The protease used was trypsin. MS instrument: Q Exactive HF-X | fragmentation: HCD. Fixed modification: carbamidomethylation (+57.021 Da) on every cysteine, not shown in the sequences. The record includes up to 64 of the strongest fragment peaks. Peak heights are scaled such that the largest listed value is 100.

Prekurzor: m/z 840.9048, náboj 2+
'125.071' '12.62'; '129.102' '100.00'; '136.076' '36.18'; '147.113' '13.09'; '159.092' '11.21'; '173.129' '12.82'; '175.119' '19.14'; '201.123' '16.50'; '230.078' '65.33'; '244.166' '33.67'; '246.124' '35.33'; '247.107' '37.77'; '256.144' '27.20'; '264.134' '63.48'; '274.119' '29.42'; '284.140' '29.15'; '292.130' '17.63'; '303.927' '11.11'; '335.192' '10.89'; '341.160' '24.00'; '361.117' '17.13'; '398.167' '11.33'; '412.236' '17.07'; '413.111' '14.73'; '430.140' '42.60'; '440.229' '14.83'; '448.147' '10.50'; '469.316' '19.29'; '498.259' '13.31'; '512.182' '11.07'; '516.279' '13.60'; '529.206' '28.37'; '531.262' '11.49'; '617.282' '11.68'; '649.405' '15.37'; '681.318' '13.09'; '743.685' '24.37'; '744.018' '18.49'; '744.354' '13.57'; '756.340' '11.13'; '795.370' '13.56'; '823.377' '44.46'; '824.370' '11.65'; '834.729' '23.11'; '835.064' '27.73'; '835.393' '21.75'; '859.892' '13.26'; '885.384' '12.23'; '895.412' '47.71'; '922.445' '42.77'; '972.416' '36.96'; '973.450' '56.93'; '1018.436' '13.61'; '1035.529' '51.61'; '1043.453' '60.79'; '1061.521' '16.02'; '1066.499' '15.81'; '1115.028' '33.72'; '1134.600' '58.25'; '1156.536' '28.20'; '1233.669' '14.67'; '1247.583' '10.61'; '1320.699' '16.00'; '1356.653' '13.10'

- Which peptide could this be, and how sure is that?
  DNMSVVLVCFSNAPK - very high

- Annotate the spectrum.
  129.102 y1-H2O, 230.078 b2, 1134.600 y10, 1035.529 y9, 823.377 y7, 922.445 y8, 430.140 b4-H2O, 244.166 y2, 529.206 b5-H2O, 361.117 b3, 1320.699 y12, 1233.669 y11, 516.279 y5, 147.113 y1, 448.147 b4

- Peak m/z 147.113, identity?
  m/z 147.113 is identified as y1, representing the last residue (K), charge 1+.

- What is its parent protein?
  Protein phosphatase 1B (Ppm1b, P36993), residues 286 to 300.

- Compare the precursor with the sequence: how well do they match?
  -3.6 ppm, based on a calculated m/z of 840.9078.